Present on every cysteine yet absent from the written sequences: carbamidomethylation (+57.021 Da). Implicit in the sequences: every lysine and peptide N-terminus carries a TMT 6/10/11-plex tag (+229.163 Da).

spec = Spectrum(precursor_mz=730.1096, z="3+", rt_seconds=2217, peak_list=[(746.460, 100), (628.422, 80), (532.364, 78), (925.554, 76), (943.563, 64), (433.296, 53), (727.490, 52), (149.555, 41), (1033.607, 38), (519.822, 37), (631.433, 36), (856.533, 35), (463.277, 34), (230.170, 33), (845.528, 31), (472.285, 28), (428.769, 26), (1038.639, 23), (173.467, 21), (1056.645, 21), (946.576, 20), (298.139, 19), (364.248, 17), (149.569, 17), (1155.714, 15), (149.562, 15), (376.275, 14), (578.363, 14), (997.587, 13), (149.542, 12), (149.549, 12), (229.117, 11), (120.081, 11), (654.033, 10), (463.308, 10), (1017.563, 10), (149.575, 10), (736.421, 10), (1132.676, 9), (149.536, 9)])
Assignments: -
Peptide: no peptide assigned
Neutral mass: 2187.307 Da

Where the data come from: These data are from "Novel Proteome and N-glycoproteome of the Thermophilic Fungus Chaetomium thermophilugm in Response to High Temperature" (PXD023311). Sampled organism(s): Thermochaetoides thermophila. Recorded for this sample: strain: CGMCC 3.17990; material: mycelium; medium: CCM medium; time: 3 days growth; temperature: 30, 50 and 55 °C mixed in one TMT set; fraction: 17. Digestion: trypsin. Acquired on Q Exactive Plus with HCD.